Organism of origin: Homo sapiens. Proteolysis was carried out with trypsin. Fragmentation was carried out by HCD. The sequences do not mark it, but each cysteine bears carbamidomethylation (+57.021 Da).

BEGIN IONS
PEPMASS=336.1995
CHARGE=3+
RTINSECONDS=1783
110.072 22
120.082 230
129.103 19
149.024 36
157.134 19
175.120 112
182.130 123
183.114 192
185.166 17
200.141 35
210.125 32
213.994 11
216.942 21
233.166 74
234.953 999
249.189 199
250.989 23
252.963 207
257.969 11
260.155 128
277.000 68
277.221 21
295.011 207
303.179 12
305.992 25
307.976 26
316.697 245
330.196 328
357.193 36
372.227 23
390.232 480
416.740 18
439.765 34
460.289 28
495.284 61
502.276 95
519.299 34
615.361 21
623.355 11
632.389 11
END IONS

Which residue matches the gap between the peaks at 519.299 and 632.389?
gap=113.090; residue=leucine or isoleucine (L/I); residue mass=113.084

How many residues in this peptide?
Peptide length = 8 residues.

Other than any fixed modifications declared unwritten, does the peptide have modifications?
Negative.

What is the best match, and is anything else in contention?
QVFLSTRR
Posterior probability: 99%
Runners-up: none

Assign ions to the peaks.
175.120 → y(1)
519.299 → y(4)
260.155 → y(4)++
632.389 → y(5)
316.697 → y(5)++
390.232 → y(6)++
439.765 → y(7)++
416.740 → b(7)++
502.276 → y(4)-NH3
615.361 → y(5)-NH3
210.125 → b(2)-H2O
357.193 → b(3)-H2O
200.141 → a(2)
330.196 → precursor-H2O+++
120.082 → imm. F

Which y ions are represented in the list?
y1, y4, y5, y6 and y7.